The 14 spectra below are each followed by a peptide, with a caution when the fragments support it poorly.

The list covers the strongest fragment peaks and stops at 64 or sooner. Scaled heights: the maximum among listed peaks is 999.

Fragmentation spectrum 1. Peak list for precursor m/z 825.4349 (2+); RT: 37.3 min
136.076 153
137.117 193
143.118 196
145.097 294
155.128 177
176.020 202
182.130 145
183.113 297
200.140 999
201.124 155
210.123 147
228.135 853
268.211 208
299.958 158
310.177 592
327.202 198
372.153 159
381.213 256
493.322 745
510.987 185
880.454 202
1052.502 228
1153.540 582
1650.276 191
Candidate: QVVAVTGDGTNDGPALK[Label:13C(6)15N(2)] (almost certain)
Matched intensity: 78%
Interpreted peaks:
137.117	y1-H2O
155.128	y1
183.113	internal VT-H2O
200.140	a2
201.124	internal VT
210.123	b2-H2O
228.135	b2
268.211	y2
310.177	b3-NH3
327.202	b3
381.213	b4-NH3
493.322	y5
880.454	y9
1052.502	y11
1153.540	y12

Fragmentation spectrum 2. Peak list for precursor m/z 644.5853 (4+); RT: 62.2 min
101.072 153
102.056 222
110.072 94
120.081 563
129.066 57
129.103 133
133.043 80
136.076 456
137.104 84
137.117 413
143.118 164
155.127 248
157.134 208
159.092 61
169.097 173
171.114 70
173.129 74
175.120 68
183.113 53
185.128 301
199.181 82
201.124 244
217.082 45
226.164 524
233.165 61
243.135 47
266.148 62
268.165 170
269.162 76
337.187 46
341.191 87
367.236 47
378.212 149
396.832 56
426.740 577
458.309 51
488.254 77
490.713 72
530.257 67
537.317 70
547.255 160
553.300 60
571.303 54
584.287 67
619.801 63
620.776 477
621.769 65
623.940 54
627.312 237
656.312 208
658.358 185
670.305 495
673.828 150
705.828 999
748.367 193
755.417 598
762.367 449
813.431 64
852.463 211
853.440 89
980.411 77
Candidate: GDLSGHFEHLM[Oxidation]VALVTPPAVFDAK[Label:13C(6)15N(2)] (almost certain)
Matched intensity: 76%
Source protein: Annexin A3 (ANXA3, P12429)
Position in protein: 74-97
Interpreted peaks:
102.056	immonium E
110.072	immonium H
120.081	immonium F
137.117	y1-H2O
143.118	internal VA-CO
155.127	y1
157.134	internal AL-CO
169.097	internal PA
171.114	internal VA
173.129	internal LS-CO
183.113	internal LS-H2O
185.128	internal AL
201.124	internal LS
226.164	y2
266.148	internal PPA
268.165	internal PAV
341.191	y3
378.212	y7++
426.740	y8++
488.254	y4
490.713	b9++
530.257	internal PAVFD
547.255	b10++
620.776	b11++
627.312	internal PPAVFD
658.358	y6
670.305	b12++
705.828	b13++
755.417	y7
762.367	b14++
852.463	y8
980.411	b9

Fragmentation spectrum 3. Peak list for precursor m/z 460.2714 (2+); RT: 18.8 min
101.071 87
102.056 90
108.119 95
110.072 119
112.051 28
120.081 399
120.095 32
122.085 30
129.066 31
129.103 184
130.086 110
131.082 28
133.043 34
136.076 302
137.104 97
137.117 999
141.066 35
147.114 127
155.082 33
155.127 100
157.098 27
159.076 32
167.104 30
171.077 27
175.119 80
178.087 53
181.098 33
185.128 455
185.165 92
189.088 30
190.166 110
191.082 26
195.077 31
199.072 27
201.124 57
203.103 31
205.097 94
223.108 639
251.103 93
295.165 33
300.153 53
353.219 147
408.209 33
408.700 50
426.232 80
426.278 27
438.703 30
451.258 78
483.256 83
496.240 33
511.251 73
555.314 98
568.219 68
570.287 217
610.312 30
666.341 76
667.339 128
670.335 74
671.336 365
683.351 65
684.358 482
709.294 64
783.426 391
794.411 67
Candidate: K[Label:13C(6)15N(2)]VEELQR[Label:13C(6)15N(4)] (almost certain)
Matched intensity: 22%
Interpreted peaks:
101.071	immonium Q
102.056	immonium E
185.128	y1
555.314	y4
666.341	y5-H2O
684.358	y5
783.426	y6

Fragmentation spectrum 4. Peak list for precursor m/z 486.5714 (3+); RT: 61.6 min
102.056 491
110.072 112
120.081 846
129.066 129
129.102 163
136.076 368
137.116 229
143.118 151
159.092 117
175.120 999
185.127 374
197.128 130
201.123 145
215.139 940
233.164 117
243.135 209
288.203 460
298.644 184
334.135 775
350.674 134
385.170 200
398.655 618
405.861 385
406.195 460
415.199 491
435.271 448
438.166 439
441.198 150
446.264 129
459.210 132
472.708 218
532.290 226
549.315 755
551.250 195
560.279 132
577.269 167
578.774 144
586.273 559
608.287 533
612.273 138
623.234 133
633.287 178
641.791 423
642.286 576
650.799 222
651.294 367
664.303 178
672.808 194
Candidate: LEGLTDEINFLR, carrying a calcium ion in place of two protons (+37.947 Da) at an undetermined site (highly likely)
Source protein: Keratin, type II cytoskeletal 8 (KRT8, P05787)
Position in protein: 214-225
Interpreted peaks:
102.056	immonium E
120.081	immonium F
175.120	y1
215.139	a2
243.135	b2
288.203	y2
405.861	y10+++
406.195	y6-H2O++
415.199	y6++
435.271	y3
472.708	y7++
532.290	y4-NH3
549.315	y4
608.287	y10++
664.303	y11-NH3++
672.808	y11++

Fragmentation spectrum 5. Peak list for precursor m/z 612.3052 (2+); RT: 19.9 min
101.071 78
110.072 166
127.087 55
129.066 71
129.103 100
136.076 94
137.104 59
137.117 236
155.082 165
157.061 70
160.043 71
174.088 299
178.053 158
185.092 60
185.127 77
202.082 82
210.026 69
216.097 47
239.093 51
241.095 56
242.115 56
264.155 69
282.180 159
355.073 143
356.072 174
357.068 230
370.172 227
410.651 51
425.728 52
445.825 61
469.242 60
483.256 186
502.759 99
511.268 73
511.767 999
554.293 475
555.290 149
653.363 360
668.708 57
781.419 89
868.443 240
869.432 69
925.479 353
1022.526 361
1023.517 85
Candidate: NSPGSQVASNPR[Label:13C(6)15N(4)] (almost certain)
Matched intensity: 62%
Source protein: 5'-3' exoribonuclease 2 (XRN2, Q9H0D6)
Position in protein: 447-458
Interpreted peaks:
101.071	immonium Q
127.087	internal PG-CO
155.082	internal PG
174.088	a2
185.092	internal SP
185.127	y1
202.082	b2
216.097	internal SQ
242.115	internal SPG
282.180	y2
370.172	internal PGSQ
425.728	y8-H2O++
469.242	internal PGSQV
483.256	y4
502.759	y10-H2O++
511.767	y10++
554.293	y5
653.363	y6
781.419	y7
925.479	y9
1022.526	y10

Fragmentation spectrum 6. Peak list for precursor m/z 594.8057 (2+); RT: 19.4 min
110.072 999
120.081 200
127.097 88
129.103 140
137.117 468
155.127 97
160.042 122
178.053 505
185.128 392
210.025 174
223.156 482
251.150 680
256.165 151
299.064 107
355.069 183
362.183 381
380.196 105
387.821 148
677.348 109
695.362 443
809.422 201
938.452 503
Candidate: HLENPPTSQR[Label:13C(6)15N(4)] (more likely than not)
Interpreted peaks:
110.072	immonium H
185.128	y1
223.156	a2
251.150	b2
362.183	b3-H2O
380.196	b3
677.348	y6-H2O
695.362	y6
809.422	y7
938.452	y8

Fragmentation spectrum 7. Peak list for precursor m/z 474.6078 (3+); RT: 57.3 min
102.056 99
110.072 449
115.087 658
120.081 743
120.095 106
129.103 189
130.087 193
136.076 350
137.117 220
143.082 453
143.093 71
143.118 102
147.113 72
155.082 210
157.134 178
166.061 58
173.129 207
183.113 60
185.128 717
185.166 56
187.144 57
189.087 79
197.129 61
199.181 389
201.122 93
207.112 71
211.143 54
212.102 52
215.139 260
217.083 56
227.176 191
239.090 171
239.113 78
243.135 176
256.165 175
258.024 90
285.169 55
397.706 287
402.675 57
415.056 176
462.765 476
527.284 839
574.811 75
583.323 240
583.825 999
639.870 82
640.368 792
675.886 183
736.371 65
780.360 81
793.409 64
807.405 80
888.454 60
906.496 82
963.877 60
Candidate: AALQELLSKGLIK plus a calcium ion in place of two protons (+37.947 Da), site not determined (about even)
Interpreted peaks:
115.087	a2
129.103	y1-H2O
130.087	y1-NH3
143.082	b2
147.113	y1
187.144	y3++
256.165	b3
583.825	y10++
640.368	y11++
675.886	y12++

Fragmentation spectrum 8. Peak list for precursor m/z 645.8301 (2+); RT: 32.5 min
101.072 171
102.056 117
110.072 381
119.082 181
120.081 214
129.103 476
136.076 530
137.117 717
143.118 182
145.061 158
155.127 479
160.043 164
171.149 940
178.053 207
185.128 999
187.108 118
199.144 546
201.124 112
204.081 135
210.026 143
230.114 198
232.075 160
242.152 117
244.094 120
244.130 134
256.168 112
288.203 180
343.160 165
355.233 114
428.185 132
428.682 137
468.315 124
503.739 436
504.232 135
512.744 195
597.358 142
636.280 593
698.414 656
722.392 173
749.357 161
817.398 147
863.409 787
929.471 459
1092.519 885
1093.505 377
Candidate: VVTQNIC[Carbamidomethyl]QYR[Label:13C(6)15N(4)] (almost certain)
Matched intensity: 41%
Source protein: Cell cycle and apoptosis regulator protein 2 (CCAR2, Q8N163)
Position in protein: 748-757
Interpreted peaks:
101.072	immonium Q
136.076	immonium Y
171.149	a2
185.128	y1
199.144	b2
636.280	y4
749.357	y5
863.409	y6
1092.519	y8

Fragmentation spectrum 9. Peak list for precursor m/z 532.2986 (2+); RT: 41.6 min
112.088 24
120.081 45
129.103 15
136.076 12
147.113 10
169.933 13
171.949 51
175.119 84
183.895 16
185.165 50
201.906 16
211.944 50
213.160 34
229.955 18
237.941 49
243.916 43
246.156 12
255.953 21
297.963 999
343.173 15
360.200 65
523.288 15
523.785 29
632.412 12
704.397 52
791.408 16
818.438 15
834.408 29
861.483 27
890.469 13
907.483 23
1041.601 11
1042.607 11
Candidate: unidentified

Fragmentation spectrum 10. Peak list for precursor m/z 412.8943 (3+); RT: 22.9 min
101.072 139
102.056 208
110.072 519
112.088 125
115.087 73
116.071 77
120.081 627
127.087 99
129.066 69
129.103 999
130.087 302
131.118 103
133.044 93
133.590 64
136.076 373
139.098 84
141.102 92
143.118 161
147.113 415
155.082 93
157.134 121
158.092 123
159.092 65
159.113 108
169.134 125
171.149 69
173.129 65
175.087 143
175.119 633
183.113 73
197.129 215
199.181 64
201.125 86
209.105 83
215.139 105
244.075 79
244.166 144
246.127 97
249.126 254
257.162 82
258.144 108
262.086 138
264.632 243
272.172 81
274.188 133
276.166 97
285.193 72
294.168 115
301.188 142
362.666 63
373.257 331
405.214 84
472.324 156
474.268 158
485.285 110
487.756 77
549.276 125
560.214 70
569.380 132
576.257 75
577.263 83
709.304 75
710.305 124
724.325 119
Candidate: RHW[Oxidation]GGNVLGPK (about even)
Interpreted peaks:
110.072	immonium H
112.088	immonium R-NH3
129.103	y1-H2O
130.087	y1-NH3
147.113	y1
159.092	immonium W
244.166	y2
294.168	b2
301.188	y3
362.666	b6++
724.325	b6

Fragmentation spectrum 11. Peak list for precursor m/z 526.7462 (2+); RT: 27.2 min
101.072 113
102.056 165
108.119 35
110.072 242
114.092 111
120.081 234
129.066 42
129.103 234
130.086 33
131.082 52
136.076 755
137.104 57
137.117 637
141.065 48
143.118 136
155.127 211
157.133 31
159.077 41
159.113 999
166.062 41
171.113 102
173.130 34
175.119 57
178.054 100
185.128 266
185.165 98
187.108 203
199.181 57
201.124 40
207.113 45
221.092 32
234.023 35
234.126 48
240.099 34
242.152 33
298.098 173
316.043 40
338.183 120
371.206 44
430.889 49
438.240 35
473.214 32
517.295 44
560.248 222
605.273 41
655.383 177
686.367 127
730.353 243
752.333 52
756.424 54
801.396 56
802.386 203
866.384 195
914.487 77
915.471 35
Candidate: SVNFDM[Oxidation]TSK[Label:13C(6)15N(2)] (more likely than not)
Interpreted peaks:
120.081	immonium F
137.117	y1-H2O
155.127	y1
159.113	a2
187.108	b2
473.214	y4-NH3
605.273	y5
752.333	y6
802.386	y7-CH4SO
866.384	y7

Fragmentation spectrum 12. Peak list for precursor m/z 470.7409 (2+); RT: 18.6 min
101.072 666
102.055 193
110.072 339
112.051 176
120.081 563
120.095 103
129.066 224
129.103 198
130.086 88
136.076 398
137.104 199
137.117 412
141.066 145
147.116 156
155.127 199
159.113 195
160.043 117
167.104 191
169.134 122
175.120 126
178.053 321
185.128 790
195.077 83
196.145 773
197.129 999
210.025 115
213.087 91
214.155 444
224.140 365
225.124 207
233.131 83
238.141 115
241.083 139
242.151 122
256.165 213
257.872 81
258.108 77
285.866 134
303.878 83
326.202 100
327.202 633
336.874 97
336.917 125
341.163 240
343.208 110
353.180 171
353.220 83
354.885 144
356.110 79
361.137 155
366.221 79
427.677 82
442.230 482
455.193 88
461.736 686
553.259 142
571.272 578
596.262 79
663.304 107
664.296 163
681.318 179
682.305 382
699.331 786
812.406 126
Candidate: QLQEDAAR[Label:13C(6)15N(4)] (almost certain)
Matched intensity: 46%
Source protein: Spectrin beta chain, non-erythrocytic 1 (SPTBN1, Q01082)
Position in protein: 1862-1869
Interpreted peaks:
101.072	a1
102.055	immonium E
185.128	y1
214.155	a2
224.140	b2-H2O
225.124	b2-NH3
242.151	b2
256.165	y2
258.108	internal QE
327.202	y3
341.163	y6-H2O++
353.180	b3-NH3
442.230	y4
461.736	precursor-H2O++
553.259	y5-H2O
571.272	y5
681.318	y6-H2O
682.305	y6-NH3
699.331	y6

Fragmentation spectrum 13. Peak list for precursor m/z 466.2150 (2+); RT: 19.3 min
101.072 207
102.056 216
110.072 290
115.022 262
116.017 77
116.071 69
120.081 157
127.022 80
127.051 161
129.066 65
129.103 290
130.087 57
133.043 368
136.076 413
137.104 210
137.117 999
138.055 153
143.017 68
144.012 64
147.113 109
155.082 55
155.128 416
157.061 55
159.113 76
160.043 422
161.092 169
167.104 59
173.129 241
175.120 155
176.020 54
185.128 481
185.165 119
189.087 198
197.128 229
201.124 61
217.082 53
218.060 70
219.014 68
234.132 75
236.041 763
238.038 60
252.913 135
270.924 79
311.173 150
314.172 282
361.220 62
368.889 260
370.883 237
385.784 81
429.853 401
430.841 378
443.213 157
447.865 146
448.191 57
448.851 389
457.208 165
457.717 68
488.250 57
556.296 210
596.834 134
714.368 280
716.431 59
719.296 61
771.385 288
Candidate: C[Carbamidomethyl]GGTLEER[Label:13C(6)15N(4)] (almost certain)
Matched intensity: 20%
Source protein: Splicing factor 3A subunit 3 (SF3A3, Q12874)
Position in protein: 274-281
Interpreted peaks:
102.056	immonium E
133.043	a1
185.128	y1
218.060	b2
314.172	y2
443.213	y3
457.208	precursor-H2O++
556.296	y4
714.368	y6
771.385	y7

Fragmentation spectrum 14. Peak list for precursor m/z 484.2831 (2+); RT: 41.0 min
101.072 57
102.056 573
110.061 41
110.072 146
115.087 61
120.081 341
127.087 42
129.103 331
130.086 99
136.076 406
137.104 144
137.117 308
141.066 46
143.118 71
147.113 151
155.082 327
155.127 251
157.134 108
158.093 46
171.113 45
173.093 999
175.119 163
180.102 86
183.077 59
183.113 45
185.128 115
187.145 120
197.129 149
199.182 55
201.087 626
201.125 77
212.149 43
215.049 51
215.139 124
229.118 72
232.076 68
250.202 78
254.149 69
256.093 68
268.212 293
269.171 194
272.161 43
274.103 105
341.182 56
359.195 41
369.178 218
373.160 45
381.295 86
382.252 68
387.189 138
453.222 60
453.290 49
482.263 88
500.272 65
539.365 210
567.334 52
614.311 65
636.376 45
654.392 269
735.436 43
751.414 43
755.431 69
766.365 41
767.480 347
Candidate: AELDGTILK[Label:13C(6)15N(2)] (almost certain)
Matched intensity: 49%
Source protein: Paraspeckle component 1 (PSPC1, Q8WXF1)
Position in protein: 135-143
Interpreted peaks:
102.056	immonium E
137.117	y1-H2O
155.127	y1
173.093	a2
183.077	b2-H2O
201.087	b2
250.202	y2-H2O
254.149	internal GTI-H2O
256.093	internal DGT-H2O
268.212	y2
272.161	internal GTI
274.103	internal DGT
381.295	y3
387.189	internal LDGT
539.365	y5
636.376	y6-H2O
654.392	y6
767.480	y7

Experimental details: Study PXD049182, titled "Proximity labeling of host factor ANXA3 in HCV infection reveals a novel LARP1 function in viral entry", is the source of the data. Proteins were digested with trypsin. Run on Q Exactive, fragmented with HCD.